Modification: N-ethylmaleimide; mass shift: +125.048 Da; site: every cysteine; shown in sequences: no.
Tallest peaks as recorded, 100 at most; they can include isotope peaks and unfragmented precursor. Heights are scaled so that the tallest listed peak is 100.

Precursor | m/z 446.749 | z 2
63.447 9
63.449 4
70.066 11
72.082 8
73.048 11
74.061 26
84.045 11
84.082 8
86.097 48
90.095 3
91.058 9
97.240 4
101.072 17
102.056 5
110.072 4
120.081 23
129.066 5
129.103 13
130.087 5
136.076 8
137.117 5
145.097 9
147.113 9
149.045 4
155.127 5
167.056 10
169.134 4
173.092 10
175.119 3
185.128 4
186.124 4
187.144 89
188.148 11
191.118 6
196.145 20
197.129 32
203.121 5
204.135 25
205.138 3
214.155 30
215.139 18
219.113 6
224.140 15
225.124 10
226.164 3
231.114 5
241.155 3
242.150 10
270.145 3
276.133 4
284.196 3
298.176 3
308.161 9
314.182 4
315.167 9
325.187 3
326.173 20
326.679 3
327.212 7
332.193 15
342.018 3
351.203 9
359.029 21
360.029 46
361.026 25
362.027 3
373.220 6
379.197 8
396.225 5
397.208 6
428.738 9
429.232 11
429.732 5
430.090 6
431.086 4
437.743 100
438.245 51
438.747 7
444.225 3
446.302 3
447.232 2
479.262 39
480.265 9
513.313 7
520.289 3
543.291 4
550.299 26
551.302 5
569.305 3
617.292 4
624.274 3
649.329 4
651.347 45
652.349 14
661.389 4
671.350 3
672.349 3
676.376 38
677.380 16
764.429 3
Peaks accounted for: Imm-T (74.061) | Imm-Q-NH3 (84.045) | Imm-K-NH3 (84.082) | Imm-L/I (86.097) | a1 (101.072) | Imm-F (120.081) | y1-H2O (129.103) | y1-NH3 (130.087) | internal TA-CO (145.097) | y1 (147.113) | internal TA (173.092) | y2-H2O (186.124) | internal LT-CO (187.144) | internal LT-CO 13C (188.148) | internal AF-CO (191.118) | internal LT-H2O (197.129) | y2 (204.135) | y2 13C (205.138) | a2 (214.155) | internal LT (215.139) | internal AF (219.113) | b2-H2O (224.140) | b2-NH3 (225.124) | b2 (242.150) | internal FQ (276.133) | y3-H2O (314.182) | y3-NH3 (315.167) | b3-H2O (325.187) | y3 (332.193) | b4-H2O (396.225) | b4-NH3 (397.208) | precursor-H2O^2+ (437.743) | precursor-H2O^2+ 13C (438.245) | precursor-H2O^2+ 13C2 (438.747) | y4 (479.262) | y4 13C (480.265) | b5-H2O (543.291) | y5 (550.299) | y5 13C (551.302) | y6 (651.347) | y6 13C (652.349) | b6-H2O (671.350) | b6-H2O 13C (672.349) | y7 (764.429)
Putative peptide: QLTAFQGK, probability 99%
Modified residues: none
Chemical formula: C40H65N11O12
Bonds covered: 7 of 7
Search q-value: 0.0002
Measured neutral mass: 891.483 Da

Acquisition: Sample origin: Drosophila melanogaster. Sample details: strain: S2R+; material: cells; silac mix: Hakai knockdown (heavy) vs lacZ control knockdown (light), forward. The protease used was trypsin. How were the spectra acquired? On Q Exactive Plus, using HCD.